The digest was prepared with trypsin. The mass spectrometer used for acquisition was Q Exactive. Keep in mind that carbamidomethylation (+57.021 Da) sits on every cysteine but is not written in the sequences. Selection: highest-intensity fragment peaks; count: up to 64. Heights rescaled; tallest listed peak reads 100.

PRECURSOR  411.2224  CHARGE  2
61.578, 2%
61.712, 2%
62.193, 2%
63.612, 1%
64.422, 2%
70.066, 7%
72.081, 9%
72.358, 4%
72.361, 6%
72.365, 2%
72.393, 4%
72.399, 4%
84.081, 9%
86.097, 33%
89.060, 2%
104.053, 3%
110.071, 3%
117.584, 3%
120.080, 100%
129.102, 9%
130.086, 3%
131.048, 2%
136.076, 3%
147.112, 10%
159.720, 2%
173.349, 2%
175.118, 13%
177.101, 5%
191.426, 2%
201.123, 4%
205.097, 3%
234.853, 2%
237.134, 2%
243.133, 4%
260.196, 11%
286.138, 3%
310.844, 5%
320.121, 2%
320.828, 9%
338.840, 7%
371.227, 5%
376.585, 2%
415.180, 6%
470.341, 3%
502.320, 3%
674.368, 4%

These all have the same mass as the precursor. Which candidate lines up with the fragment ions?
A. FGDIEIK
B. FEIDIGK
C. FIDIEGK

A.

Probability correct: 0.99
Peak annotations: 120.080 (imm(F)); 86.097 (imm(L/I)); 260.196 (y2+); 147.112 (y1+); 84.081 (imm(K-NH3)); 129.102 (y1-H2O+); 415.180 (internal GDIE); 177.101 (a2+); 371.227 (y3-H2O+); 674.368 (y6+); 243.133 (internal IE); 130.086 (y1-NH3+); 205.097 (b2+); 502.320 (y4+); 286.138 (internal GDI); 320.121 (b3+)